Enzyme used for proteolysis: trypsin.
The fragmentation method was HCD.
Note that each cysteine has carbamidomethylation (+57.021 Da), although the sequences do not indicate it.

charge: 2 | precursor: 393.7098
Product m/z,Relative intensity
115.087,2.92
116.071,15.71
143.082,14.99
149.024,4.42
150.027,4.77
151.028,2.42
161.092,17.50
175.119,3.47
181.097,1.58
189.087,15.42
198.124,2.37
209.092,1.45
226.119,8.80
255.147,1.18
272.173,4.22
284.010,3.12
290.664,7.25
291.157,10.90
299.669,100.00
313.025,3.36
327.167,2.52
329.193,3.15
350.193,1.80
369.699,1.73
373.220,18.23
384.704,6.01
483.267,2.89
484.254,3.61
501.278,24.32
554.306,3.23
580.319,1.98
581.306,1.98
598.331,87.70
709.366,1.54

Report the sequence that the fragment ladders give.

The precursor has m/z 393.7098 and charge 2+, which gives a neutral mass of 785.405 Da.

y ladder as read from the C-terminus, with water plus a proton (19.018) as the base:
y1 175.119: +156.101 = R
y2 272.173: +97.054 = P
y3 373.220: +101.047 = T
y4 501.278: +128.058 = Q
y5 598.331: +97.053 = P
From the final y ion to the full peptide (MH+): 188.08 = a gap, perhaps G + M, or S + T

So far the sequence reads (188.08 Da)PQTPR, with masses in place of the unread parts.

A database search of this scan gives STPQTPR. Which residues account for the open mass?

188.08: ST, 188.080 by calculation
Total: 785.403 Da calculated, 785.405 Da from the precursor.

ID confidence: firm
Ion assignments: 299.67 (y5++) | 598.33 (y5+) | 501.28 (y4+) | 373.22 (y3+) | 161.09 (a2+) | 189.09 (b2+) | 291.16 (y5-NH3++) | 226.12 (int PQ) | 290.66 (y5-H2O++) | 384.70 (parent-H2O++) | 272.17 (y2+) | 484.25 (y4-NH3+) | 175.12 (y1+) | 483.27 (y4-H2O+) | 327.17 (int TPQ) | 198.12 (int PQ-CO) | 580.32 (y5-H2O+) | 581.31 (y5-NH3+) | 350.19 (y6++) | 255.15 (y2-NH3+)